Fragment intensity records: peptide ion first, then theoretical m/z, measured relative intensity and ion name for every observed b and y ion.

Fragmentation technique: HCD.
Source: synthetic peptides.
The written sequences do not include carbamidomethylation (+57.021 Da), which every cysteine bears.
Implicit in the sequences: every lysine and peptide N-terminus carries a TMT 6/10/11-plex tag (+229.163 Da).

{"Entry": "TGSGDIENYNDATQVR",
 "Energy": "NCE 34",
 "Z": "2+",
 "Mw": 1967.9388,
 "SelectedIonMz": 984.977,
 "peaks": [[574.331, 100, "y(5)+"], [647.320, 89, "b(5)+"], [1322.634, 44, "y(11)+"], [175.119, 33, "y(1)+"], [889.446, 33, "b(7)+"], [1395.623, 33, "b(11)+"], [331.218, 22, "b(1)+"], [760.404, 22, "b(6)+"], [1003.489, 22, "b(8)+"], [1080.507, 22, "y(9)+"], [388.239, 11, "b(2)+"], [475.271, 11, "b(3)+"], [966.464, 11, "y(8)+"], [1166.553, 11, "b(9)+"], [1209.549, 11, "y(10)+"], [1280.596, 11, "b(10)+"], [1638.735, 11, "y(15)+"], [503.294, 6, "y(4)+"], [532.293, 6, "b(4)+"], [689.358, 6, "y(6)+"], [803.401, 6, "y(7)+"], [1494.682, 6, "y(13)+"]]}

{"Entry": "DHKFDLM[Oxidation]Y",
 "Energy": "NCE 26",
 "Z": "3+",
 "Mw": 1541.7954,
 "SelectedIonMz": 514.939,
 "peaks": [[551.308, 100, "b(5)++"], [607.850, 85, "b(6)++"], [681.368, 34, "b(7)++"], [182.081, 13, "y(1)+"], [329.117, 13, "y(2)+"], [420.261, 13, "b(3)++"], [493.795, 12, "b(4)++"], [345.197, 3, "b(1)+"], [442.201, 2, "y(3)+"], [241.632, 1, "b(2)++"], [482.256, 1, "b(2)+"]]}

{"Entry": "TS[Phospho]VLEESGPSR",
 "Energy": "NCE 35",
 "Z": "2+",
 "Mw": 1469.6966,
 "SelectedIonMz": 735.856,
 "peaks": [[503.257, 100, "y(5)+"], [175.119, 60, "y(1)+"], [331.218, 60, "b(1)+"], [632.300, 60, "y(6)+"], [973.495, 57, "y(9)+"], [874.427, 46, "y(8)+"], [416.225, 35, "y(4)+"], [761.342, 31, "y(7)+"], [359.204, 25, "y(3)+"], [498.216, 20, "b(2)+"], [710.369, 17, "b(4)+"], [839.411, 16, "b(5)+"], [597.285, 10, "b(3)+"], [968.454, 8, "b(6)+"]]}

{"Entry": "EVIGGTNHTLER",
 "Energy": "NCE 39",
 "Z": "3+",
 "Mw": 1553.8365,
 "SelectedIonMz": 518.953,
 "peaks": [[458.281, 100, "b(2)+"], [359.213, 92, "b(1)+"], [175.119, 60, "y(1)+"], [518.293, 52, "y(4)+"], [571.365, 29, "b(3)+"], [417.246, 24, "y(3)+"], [685.408, 24, "b(5)+"], [628.387, 23, "b(4)+"], [655.352, 15, "y(5)+"], [900.499, 10, "b(7)+"], [304.162, 9, "y(2)+"], [786.456, 9, "b(6)+"], [984.486, 7, "y(9)+"], [328.180, 6, "y(5)++"], [769.395, 6, "y(6)+"], [927.464, 2, "y(8)+"], [1097.570, 2, "y(10)+"], [385.201, 1, "y(6)++"]]}

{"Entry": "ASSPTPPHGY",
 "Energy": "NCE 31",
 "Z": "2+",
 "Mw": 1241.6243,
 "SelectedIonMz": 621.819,
 "peaks": [[673.372, 100, "b(5)+"], [570.267, 54, "y(5)+"], [502.772, 24, "b(8)++"], [531.282, 15, "b(9)++"], [376.162, 11, "y(3)+"], [475.271, 11, "b(3)+"], [473.214, 7, "y(4)+"], [388.239, 3, "b(2)+"], [301.207, 2, "b(1)+"], [770.425, 2, "b(6)+"], [572.324, 1, "b(4)+"], [768.367, 1, "y(7)+"], [942.432, 1, "y(9)+"]]}

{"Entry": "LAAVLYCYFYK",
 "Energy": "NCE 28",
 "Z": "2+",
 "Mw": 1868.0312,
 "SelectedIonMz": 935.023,
 "peaks": [[697.481, 100, "b(5)+"], [584.397, 97, "b(4)+"], [485.328, 75, "b(3)+"], [376.276, 71, "y(1)+"], [1285.649, 67, "y(7)+"], [343.254, 66, "b(1)+"], [1172.565, 65, "y(6)+"], [414.291, 49, "b(2)+"], [1009.501, 49, "y(5)+"], [860.544, 43, "b(6)+"], [849.471, 38, "y(4)+"], [539.339, 33, "y(2)+"], [1020.575, 31, "b(7)+"], [1384.717, 31, "y(8)+"], [686.407, 21, "y(3)+"], [1526.792, 20, "y(10)+"]]}

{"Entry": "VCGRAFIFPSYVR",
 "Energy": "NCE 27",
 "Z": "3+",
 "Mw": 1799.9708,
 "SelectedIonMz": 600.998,
 "peaks": [[175.119, 100, "y(1)+"], [351.700, 57, "b(4)++"], [621.336, 57, "y(5)+"], [764.403, 54, "b(11)++"], [813.937, 47, "b(12)++"], [590.829, 35, "b(8)++"], [682.871, 35, "b(10)++"], [768.404, 26, "y(6)+"], [517.294, 19, "b(7)++"], [311.171, 17, "y(5)++"], [384.706, 15, "y(6)++"], [387.218, 15, "b(5)++"], [736.877, 13, "y(12)++"], [460.752, 10, "b(6)++"], [1099.594, 9, "y(9)+"], [329.239, 8, "b(1)+"], [489.269, 7, "b(2)+"], [881.488, 7, "y(7)+"], [1028.556, 5, "y(8)+"], [524.283, 4, "y(4)+"], [639.355, 4, "b(9)++"], [546.291, 3, "b(3)+"]]}

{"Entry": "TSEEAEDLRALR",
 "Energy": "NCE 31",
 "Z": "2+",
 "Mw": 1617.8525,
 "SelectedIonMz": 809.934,
 "peaks": [[991.442, 100, "b(7)+"], [628.425, 74, "y(5)+"], [175.119, 25, "y(1)+"], [876.415, 19, "b(6)+"], [676.335, 18, "b(4)+"], [722.878, 18, "b(11)++"], [1444.748, 16, "b(11)+"], [547.292, 15, "b(3)+"], [743.452, 14, "y(6)+"], [331.218, 12, "b(1)+"], [359.240, 11, "y(3)+"], [943.532, 11, "y(8)+"], [1072.575, 7, "y(9)+"], [1260.627, 7, "b(9)+"], [747.372, 6, "b(5)+"], [1288.649, 6, "y(11)+"], [630.817, 5, "b(9)++"], [288.203, 4, "y(2)+"], [418.250, 4, "b(2)+"], [515.341, 3, "y(4)+"], [644.828, 3, "y(11)++"], [666.336, 3, "b(10)++"], [1104.526, 3, "b(8)+"], [472.270, 2, "y(8)++"], [1201.617, 2, "y(10)+"], [1331.664, 2, "b(10)+"]]}

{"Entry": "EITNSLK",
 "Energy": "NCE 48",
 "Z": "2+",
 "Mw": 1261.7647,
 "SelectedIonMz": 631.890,
 "peaks": [[359.213, 100, "b(1)+"], [376.276, 36, "y(1)+"], [472.297, 23, "b(2)+"], [687.387, 12, "b(4)+"], [573.345, 11, "b(3)+"], [489.360, 9, "y(2)+"], [576.392, 8, "y(3)+"], [774.419, 7, "b(5)+"], [791.482, 6, "y(5)+"], [690.435, 5, "y(4)+"], [904.567, 3, "y(6)+"], [887.504, 2, "b(6)+"]]}

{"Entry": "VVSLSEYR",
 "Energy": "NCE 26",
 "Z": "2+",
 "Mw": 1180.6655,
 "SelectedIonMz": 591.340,
 "peaks": [[338.182, 100, "y(2)+"], [844.498, 92, "b(6)+"], [853.441, 25, "y(7)+"], [329.239, 21, "b(1)+"], [175.119, 16, "y(1)+"], [1007.561, 11, "b(7)+"], [628.423, 10, "b(4)+"], [754.373, 9, "y(6)+"], [428.307, 8, "b(2)+"], [715.455, 7, "b(5)+"], [515.339, 4, "b(3)+"], [554.257, 2, "y(4)+"]]}

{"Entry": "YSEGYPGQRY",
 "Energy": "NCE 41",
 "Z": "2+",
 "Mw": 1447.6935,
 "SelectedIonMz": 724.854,
 "peaks": [[666.330, 100, "b(4)+"], [829.393, 60, "b(5)+"], [609.308, 41, "b(3)+"], [840.400, 37, "y(7)+"], [620.315, 34, "y(5)+"], [393.234, 31, "b(1)+"], [1056.474, 31, "y(9)+"], [480.266, 21, "b(2)+"], [983.467, 10, "b(7)+"], [1111.526, 10, "b(8)+"], [783.378, 9, "y(6)+"], [338.182, 7, "y(2)+"], [969.442, 7, "y(8)+"], [182.081, 5, "y(1)+"], [634.317, 4, "b(9)++"], [926.446, 4, "b(6)+"], [523.262, 3, "y(4)+"], [466.241, 2, "y(3)+"]]}

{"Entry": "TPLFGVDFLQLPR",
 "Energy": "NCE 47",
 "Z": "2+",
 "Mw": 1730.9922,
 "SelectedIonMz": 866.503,
 "peaks": [[331.218, 100, "b(1)+"], [773.467, 89, "y(6)+"], [272.172, 70, "y(2)+"], [959.540, 56, "b(7)+"], [175.119, 46, "y(1)+"], [541.355, 38, "b(3)+"], [745.445, 33, "b(5)+"], [688.423, 19, "b(4)+"], [385.256, 18, "y(3)+"], [1044.584, 16, "y(9)+"], [1401.789, 15, "y(12)+"], [1191.652, 13, "y(10)+"], [888.494, 11, "y(7)+"], [1106.608, 11, "b(8)+"], [626.398, 10, "y(5)+"], [844.513, 7, "b(6)+"], [387.237, 6, "y(6)++"], [1304.736, 5, "y(11)+"], [1219.692, 3, "b(9)+"]]}